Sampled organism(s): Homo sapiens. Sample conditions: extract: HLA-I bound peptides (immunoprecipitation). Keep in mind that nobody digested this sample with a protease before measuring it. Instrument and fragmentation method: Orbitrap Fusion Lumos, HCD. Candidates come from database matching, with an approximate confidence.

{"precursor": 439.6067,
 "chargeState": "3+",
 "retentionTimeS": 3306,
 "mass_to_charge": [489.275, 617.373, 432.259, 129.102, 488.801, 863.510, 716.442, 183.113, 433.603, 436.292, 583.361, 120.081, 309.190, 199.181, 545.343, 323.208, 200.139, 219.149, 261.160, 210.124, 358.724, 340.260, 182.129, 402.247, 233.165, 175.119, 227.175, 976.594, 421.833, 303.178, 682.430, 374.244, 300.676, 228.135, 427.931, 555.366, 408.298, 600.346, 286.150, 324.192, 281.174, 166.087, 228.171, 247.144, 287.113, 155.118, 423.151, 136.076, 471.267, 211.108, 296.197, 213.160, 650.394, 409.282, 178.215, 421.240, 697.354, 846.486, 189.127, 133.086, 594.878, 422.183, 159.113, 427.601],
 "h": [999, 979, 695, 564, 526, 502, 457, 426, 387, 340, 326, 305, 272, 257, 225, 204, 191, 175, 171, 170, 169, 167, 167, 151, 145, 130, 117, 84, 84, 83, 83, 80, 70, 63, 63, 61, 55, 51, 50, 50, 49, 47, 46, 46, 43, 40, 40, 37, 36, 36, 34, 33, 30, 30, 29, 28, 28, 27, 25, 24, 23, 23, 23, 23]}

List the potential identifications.
QVIIFVKSVQR [99%]

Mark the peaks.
[(120.08, "imm F"), (175.12, "y1"), (199.18, "int II-CO"), (200.14, "a2"), (210.12, "b2-H2O"), (211.11, "b2-NH3"), (213.16, "int VI"), (219.15, "int FV-CO"), (227.18, "int II"), (228.14, "b2"), (228.17, "int VK"), (233.17, "int IF-CO"), (247.14, "int FV"), (261.16, "int IF"), (286.15, "y2-NH3"), (300.68, "y5-NH3 2+"), (303.18, "y2"), (309.19, "y5 2+"), (323.21, "b3-H2O"), (324.19, "b3-NH3"), (358.72, "y6 2+"), (374.24, "int IIF"), (402.25, "y3"), (432.26, "y7 2+"), (433.60, "parent-H2O 3+"), (436.29, "b4-H2O"), (471.27, "y4-H2O"), (488.80, "y8 2+"), (489.28, "y4"), (545.34, "y9 2+"), (583.36, "b5-H2O"), (594.88, "y10 2+"), (600.35, "y5-NH3"), (617.37, "y5"), (682.43, "b6-H2O"), (716.44, "y6"), (846.49, "y7-NH3"), (863.51, "y7"), (976.59, "y8")]

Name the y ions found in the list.
y1, y2, y3, y4, y5, y6, y7, y8, y9 and y10.

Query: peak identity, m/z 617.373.
The signal at m/z 617.373 corresponds to y5, namely the last 5 residues (KSVQR), charge 1+.